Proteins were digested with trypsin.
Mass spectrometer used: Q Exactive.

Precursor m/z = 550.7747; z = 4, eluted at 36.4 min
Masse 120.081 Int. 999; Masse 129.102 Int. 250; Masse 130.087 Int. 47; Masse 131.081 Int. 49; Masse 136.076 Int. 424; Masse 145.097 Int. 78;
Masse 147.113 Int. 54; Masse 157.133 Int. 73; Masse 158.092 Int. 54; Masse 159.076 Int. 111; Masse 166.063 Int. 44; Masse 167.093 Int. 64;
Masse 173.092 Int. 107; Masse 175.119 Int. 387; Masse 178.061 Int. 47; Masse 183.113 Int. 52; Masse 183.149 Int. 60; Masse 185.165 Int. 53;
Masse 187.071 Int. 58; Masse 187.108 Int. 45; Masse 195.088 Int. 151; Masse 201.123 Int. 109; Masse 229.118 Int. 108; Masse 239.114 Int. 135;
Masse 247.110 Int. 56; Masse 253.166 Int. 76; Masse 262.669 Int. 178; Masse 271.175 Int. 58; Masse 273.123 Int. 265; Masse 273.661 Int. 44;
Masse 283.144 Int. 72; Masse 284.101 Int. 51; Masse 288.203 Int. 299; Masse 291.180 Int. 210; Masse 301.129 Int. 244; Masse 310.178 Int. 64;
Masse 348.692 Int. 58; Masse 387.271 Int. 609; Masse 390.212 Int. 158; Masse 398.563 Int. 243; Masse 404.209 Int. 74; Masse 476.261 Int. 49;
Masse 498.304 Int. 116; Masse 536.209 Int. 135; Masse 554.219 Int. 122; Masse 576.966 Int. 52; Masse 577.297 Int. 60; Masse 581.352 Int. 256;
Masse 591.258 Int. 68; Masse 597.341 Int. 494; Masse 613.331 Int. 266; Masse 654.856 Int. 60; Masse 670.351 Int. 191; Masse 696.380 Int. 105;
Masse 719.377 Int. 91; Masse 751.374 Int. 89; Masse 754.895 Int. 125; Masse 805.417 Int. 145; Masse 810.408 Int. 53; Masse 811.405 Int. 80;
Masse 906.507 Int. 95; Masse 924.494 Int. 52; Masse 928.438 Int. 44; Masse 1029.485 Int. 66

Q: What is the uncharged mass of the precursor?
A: 2199.070 Da, which is the difference m/z − 1.00728 multiplied by 4.

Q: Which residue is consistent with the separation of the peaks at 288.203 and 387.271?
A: Delta = 99.068; match: valine (V) (residue mass 99.068).

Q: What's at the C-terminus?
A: It is arginine (R).

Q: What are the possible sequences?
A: (ac)-TFYHTAEDIRIDDGHVLR
Match confidence: 0.99

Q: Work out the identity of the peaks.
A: {"120.081": "imm(F)", "387.271": "y3", "597.341": "y10++", "136.076": "imm(Y)", "175.119": "y1", "288.203": "y2", "273.123": "b2-H2O", "581.352": "y5", "301.129": "internal YH", "398.563": "y10+++", "291.180": "y5++", "262.669": "y4++", "195.088": "internal GH", "805.417": "y14++", "239.114": "internal HT", "754.895": "y13++", "498.304": "internal DIRI", "201.123": "internal DI-CO", "229.118": "internal DI", "173.092": "internal TA", "696.380": "y6", "719.377": "y12++", "811.405": "y7", "145.097": "internal TA-CO", "591.258": "b4", "167.093": "internal GH-CO", "654.856": "y11++", "348.692": "y6++", "271.175": "y2-NH3", "158.092": "y1-NH3", "924.494": "y8"}

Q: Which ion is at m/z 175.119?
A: m/z 175.119 is y1: the last residue (R), charge 1+.

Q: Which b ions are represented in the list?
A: b4.

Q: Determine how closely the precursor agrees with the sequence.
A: Calc. m/z 550.7750, error -0.5 ppm.

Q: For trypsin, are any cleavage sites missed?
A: 1, after R10.